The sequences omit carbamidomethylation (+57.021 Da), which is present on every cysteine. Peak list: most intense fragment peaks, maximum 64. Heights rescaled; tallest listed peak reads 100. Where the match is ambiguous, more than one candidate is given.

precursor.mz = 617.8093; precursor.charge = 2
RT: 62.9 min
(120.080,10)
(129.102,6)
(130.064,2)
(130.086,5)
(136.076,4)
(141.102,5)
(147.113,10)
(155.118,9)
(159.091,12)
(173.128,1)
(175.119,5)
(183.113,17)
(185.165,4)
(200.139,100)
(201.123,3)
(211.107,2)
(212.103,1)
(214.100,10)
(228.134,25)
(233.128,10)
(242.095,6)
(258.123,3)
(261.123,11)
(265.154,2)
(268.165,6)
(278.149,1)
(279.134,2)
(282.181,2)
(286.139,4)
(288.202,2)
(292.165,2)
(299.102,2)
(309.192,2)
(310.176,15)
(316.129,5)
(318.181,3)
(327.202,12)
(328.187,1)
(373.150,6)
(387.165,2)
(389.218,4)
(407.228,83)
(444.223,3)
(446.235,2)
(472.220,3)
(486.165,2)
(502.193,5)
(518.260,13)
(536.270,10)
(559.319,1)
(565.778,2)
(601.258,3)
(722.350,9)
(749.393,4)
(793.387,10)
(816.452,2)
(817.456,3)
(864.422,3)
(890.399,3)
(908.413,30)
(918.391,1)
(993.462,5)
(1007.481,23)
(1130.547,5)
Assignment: NLVDAWEPYK 99%
Elemental formula: C58H83N13O17; Theoretical neutral mass: 1233.6030 Da; Bond coverage: 8 of 9; Measured neutral mass: 1233.604 Da
Assigned peaks:
y1	147.113
y2	310.176
y3	407.228
y4	536.270
y5	722.350
y6	793.387
y7	908.413
y8	1007.481
b2	228.134
b3	327.202
y1-H2O	129.102
y1-NH3	130.086
y2-H2O	292.165
y3-H2O	389.218
y4-H2O	518.260
y7-H2O	890.399
b2-NH3	211.107
b3-H2O	309.192
a2	200.139
int PY-CO	233.128
int AW	258.123
int PY	261.123
int VDA	286.139
int WE	316.129
int LVD	328.187
int DAW	373.150
int AWE	387.165
int VDAW	472.220
int DAWE	502.193
Y immonium	136.076
W immonium	159.091

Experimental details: The sample is from Homo sapiens. Recorded for this sample: clinical group: histologically normal; time: adult; material: B cells; extract: basic reversed-phase peptide fractionation; method: basic reversed-phase fractionation, LTQ Orbitrap Elite; fraction: 11. Dissociation method: HCD.